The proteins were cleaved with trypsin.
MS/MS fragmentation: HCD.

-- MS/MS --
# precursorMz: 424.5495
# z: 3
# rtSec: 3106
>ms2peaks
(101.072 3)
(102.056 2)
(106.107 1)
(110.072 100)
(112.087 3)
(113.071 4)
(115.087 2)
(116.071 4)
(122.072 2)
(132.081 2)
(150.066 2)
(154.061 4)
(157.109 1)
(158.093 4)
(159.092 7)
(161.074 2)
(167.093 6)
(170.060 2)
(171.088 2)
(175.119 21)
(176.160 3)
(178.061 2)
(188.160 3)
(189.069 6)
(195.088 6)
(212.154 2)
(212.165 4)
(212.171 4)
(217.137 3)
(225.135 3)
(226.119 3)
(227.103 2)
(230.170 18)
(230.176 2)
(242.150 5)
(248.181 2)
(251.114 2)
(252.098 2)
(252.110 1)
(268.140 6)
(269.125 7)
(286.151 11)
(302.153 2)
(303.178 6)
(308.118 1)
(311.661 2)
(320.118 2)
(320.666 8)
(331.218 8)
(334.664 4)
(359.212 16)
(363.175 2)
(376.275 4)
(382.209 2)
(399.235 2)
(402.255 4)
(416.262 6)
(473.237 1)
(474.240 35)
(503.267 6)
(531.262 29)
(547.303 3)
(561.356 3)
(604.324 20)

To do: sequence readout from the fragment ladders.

For the precursor at m/z 424.5495 in charge state 3+, the neutral mass is 1270.627 Da.

y ions, from the C-terminus, starting at water plus a proton (19.018):
y1 175.119: +156.101 = R
y2 303.178: +128.059 = Q
y3 416.262: +113.084 = L/I
y4 547.303: +131.041 = M
y5 604.324: +57.021 = G
Last y ion to MH+: 667.31 = an open gap

b series (read from the N-terminus; start 1.007, a proton):
b1 359.212: +358.205 = E with the terminal +229.16
b2 474.240: +115.028 = D
b3 531.262: +57.022 = G

Between the cleavages of b 531.262 and y 604.324, by the precursor mass: 137.06 = H

Result: [TMT6plex]-EDGHGMIQR, 1270.629 Da (calculated). These steps cannot tell L from I.

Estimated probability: 0.99
Assigned peaks:
101.072: imm(Q)
102.056: imm(E)
110.072: imm(H)
112.087: imm(R-NH3)
157.109: y1-H2O
158.093: y1-NH3
161.074: int GM-CO
167.093: int GH-CO
175.119: y1
189.069: int GM
195.088: int GH
230.170: intact tag
242.150: int IQ
252.110: int GHG
286.151: y2-NH3
302.153: int GMI
303.178: y2
331.218: a1
334.664: b4 2+
359.212: b1
363.175: b5 2+
399.235: y3-NH3
416.262: y3
474.240: b2
503.267: a3
531.262: b3
547.303: y4
604.324: y5